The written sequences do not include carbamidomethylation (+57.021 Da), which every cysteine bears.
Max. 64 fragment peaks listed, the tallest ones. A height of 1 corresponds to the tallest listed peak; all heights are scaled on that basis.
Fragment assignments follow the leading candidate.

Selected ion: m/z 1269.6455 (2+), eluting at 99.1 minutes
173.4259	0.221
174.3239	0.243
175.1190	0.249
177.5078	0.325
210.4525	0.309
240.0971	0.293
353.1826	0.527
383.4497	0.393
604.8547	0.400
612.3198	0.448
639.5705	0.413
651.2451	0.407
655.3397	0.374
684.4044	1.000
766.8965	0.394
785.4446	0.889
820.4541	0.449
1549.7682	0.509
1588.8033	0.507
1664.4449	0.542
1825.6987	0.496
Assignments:
mz,ion
175.12,y1+
240.10,b2+
353.18,b3+
684.40,y6+
785.44,y7+
ID: (-17.03)-QQLVNSGQLLCESEALTPEILGR, uncertain

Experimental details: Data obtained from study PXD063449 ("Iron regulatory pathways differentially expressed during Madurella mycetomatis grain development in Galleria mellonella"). Species: Madurella mycetomatis. Experimental condition: strain: MM55; material: mycelia; treatment: iron limitation; time: 7 days; medium: iron-deplete yeast nitrogen base with glucose and glutamine, pH 6.5; extract: SDS lysate, FASP tryptic digest. Digestion was done with trypsin. MS2 spectra: HCD, acquired on Q Exactive.